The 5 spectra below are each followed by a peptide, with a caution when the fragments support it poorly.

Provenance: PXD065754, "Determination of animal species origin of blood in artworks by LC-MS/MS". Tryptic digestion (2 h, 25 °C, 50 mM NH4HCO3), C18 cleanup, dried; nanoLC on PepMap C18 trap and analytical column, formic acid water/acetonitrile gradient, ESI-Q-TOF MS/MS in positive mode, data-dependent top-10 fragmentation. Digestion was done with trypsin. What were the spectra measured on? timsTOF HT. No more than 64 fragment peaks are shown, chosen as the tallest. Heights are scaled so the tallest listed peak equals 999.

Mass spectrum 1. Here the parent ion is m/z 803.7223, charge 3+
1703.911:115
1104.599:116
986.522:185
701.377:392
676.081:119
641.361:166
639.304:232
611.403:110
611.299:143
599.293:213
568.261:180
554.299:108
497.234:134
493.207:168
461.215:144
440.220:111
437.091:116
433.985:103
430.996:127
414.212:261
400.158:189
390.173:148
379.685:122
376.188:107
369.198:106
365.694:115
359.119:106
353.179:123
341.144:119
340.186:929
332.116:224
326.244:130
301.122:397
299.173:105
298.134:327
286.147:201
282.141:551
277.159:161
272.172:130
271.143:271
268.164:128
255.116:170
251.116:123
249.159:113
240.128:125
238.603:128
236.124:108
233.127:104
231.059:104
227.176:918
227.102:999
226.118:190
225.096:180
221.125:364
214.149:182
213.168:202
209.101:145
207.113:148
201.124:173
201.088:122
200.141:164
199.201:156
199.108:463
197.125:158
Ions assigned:
- 568.261: y4
- 639.304: y5
- 611.299: b4
- 379.685: b5²⁺
- 461.215: b6²⁺
Top hit: RH(cam)PYFYAPELLYYAEEYK (0.20); (cam)-RHPYFYAPELLYYAEEYK (0.15)
Observed mass: 2408.145 Da

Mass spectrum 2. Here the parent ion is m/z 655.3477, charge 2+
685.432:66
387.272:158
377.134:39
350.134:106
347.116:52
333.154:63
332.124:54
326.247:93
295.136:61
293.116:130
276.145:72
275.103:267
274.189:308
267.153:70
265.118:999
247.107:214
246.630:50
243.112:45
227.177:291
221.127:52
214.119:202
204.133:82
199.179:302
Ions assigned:
- 274.189: y2
- 387.272: y3
- 685.432: y6
- 293.116: b2
- 350.134: b3
- 275.103: b2-H2O
- 332.124: b3-H2O
- 265.118: a2
- 199.179: int LL-CO
- 227.177: int LL
- 326.247: int LLV
- 333.154: int GFQ
Top hit: EYGFQNALLVR (0.50); EYGFQNALIVR (0.50)
Observed mass: 1308.681 Da

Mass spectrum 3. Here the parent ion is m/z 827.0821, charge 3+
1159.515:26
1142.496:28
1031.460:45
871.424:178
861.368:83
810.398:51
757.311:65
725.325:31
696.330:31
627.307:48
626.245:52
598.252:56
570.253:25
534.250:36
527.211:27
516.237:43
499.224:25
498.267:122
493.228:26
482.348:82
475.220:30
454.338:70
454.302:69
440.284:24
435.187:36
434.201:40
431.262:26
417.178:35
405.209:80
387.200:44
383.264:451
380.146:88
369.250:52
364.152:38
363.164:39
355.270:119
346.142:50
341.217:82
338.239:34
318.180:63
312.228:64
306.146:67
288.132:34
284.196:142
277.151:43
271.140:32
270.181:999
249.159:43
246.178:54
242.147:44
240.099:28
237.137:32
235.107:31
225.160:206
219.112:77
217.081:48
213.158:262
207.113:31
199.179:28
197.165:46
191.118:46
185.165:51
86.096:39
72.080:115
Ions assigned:
- 246.178: y2
- 498.267: y4
- 627.307: y5
- 871.424: y7
- 1031.460: y8
- 516.237: y8²⁺
- 1159.515: y9
- 270.181: b3
- 383.264: b4
- 1142.496: y9-NH3
- 355.270: a4
- 185.165: int LV-CO
- 191.118: int AF-CO
- 207.113: int FS-CO
- 213.158: int LV
- 217.081: int SQ(deam)
- 219.112: int AF
- 235.107: int FS
- 242.147: int LQ
- 249.159: int YL-CO
- 277.151: int YL
- 284.196: int LVA
- 288.132: int AFS-H2O
- 306.146: int AFS
- 312.228: int VLV
- 318.180: int VAF
- 380.146: int SQ(deam)Y
- 405.209: int YLQ
- 431.262: int LVAF
- 435.187: int AFSQ(deam)
- 493.228: int SQ(deam)YL
- 527.211: int FSQ(deam)Y
- 534.250: int Q(deam)YLQ
- 725.325: int PFEDHV
- 72.080: imm V
- 86.096: imm L/I
Top hit: GLVLVAFSQ(deam)YLQQC(cam)PFEDHVK (0.40); GLVLVAFSQYLQ(deam)QC(cam)PFEDHVK (0.35); GLVLVAFSQYLQQC(cam)PFEDHVK selected as M+1 (0.05)
Observed mass: 2478.224 Da

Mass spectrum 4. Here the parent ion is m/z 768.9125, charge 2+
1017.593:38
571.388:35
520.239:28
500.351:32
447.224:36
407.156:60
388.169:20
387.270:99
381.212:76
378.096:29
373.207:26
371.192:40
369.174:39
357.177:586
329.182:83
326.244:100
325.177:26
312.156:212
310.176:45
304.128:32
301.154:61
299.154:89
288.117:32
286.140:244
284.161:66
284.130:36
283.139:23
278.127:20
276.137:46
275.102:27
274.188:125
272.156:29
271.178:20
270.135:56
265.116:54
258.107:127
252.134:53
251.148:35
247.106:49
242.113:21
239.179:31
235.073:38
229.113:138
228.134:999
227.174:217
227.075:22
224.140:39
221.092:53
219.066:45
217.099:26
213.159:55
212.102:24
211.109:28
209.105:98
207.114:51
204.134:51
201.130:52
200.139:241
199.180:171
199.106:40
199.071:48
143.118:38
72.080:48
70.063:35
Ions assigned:
- 274.188: y2
- 387.270: y3
- 500.351: y4
- 571.388: y5
- 1017.593: y9
- 228.134: b2
- 357.177: b3
- 520.239: b4
- 143.118: a1
- 200.139: a2
- 329.182: a3
- 199.180: int LL-CO
- 213.159: int LV
- 221.092: int YG
- 227.174: int LL
- 326.244: int LLV
- 407.156: int GEYG
- 72.080: imm V
Top hit: (cam)-LGEYGFQNALLVR (0.30); (cam)-LGEYGFQNALIVR (0.30)
Observed mass: 1535.810 Da

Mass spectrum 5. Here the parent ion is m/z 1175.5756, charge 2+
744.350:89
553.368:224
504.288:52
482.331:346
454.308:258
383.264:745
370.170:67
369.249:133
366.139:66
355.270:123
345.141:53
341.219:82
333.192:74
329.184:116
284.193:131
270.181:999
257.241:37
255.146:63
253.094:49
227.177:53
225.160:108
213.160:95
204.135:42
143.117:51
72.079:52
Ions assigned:
- 255.146: y2
- 370.170: y3
- 270.181: b3
- 383.264: b4
- 482.331: b5
- 553.368: b6
- 143.117: a2
- 355.270: a4
- 213.160: int LV
- 253.094: int DH
- 72.079: imm V
Top hit: GLVLVAFSQYLQQC(cam)PFEDHV (0.90)
Formula: C108H160N26O31S | Observed mass: 2349.137 Da